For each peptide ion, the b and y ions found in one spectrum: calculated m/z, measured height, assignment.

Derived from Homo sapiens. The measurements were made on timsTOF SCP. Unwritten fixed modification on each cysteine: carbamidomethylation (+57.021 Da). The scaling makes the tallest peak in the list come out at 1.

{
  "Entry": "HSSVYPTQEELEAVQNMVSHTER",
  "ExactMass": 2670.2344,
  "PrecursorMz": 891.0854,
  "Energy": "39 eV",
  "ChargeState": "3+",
  "mz": [700.820,700.833,886.418,551.259,629.300,405.209,487.230,636.312,542.268,785.873,579.757,636.299,411.199,574.262,1049.497,1101.511,225.098,312.130,515.235,1400.633,1131.029,728.369,1271.590,900.421,859.409,1400.659,906.924,736.339,973.452],
  "ab": [1.000,0.916,0.857,0.773,0.695,0.688,0.669,0.656,0.630,0.610,0.604,0.591,0.513,0.500,0.493,0.468,0.455,0.448,0.448,0.448,0.409,0.390,0.331,0.325,0.299,0.253,0.123,0.117,0.058],
  "ion": ["b12^2","y12^2","y15^2","y9^2","y5","y3","y8^2","y11^2","y4","b14^2","b10^2","b11^2","b4","b5","y18^2","y9","b2","b3","b9^2","b12","y19^2","y6","b11","b8","y7","y12","b16^2","b13^2","y8"]
}

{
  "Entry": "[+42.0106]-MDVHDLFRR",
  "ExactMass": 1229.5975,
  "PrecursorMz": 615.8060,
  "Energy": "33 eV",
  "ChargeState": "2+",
  "mz": [388.154,1056.493,640.240,591.373,1057.554,289.085,525.213,478.288,331.220,900.392,706.399],
  "ab": [1.000,0.698,0.681,0.655,0.638,0.621,0.483,0.448,0.431,0.396,0.379],
  "ion": ["b3","b8","b5","y4","y8","b2","b4","y3","y2","b7","y5"]
}

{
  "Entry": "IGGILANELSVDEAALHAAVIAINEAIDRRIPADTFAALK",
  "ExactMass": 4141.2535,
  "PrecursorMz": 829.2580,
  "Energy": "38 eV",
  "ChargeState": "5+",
  "mz": [829.473,341.218,973.023,923.489,454.302,679.899,650.387,525.340,228.134,1182.636,768.425],
  "ab": [1.000,0.753,0.677,0.562,0.342,0.323,0.297,0.274,0.270,0.262,0.228],
  "ion": ["y15^2","b4","b20^2","b19^2","b5","y12^2","y6","b6","b3","b12","b8"]
}

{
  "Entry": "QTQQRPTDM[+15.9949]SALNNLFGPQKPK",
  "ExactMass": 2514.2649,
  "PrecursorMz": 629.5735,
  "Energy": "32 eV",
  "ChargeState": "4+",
  "mz": [457.777,486.231,955.459,801.462,642.332,654.393,914.546,707.396,1413.785],
  "ab": [1.000,0.822,0.622,0.611,0.533,0.489,0.289,0.244,0.100],
  "ion": ["y8^2","b4","b8","y7","b5","y6","y8","y13^2","y13"]
}

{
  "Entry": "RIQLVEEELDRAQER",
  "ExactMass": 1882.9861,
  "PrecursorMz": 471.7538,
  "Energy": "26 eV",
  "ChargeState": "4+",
  "mz": [511.335,573.281,508.760,637.802,610.404,330.183,387.696,687.336,444.238,270.192,743.878,503.257,398.251,739.446,432.220,499.269,868.489],
  "ab": [1.000,0.802,0.590,0.447,0.403,0.372,0.291,0.282,0.253,0.229,0.220,0.218,0.183,0.161,0.110,0.022,0.022],
  "ion": ["b4","y9^2","y8^2","y10^2","b5","y5^2","y6^2","y11^2","y7^2","b2","y12^2","y4","b3","b6","y3","b8^2","b7"]
}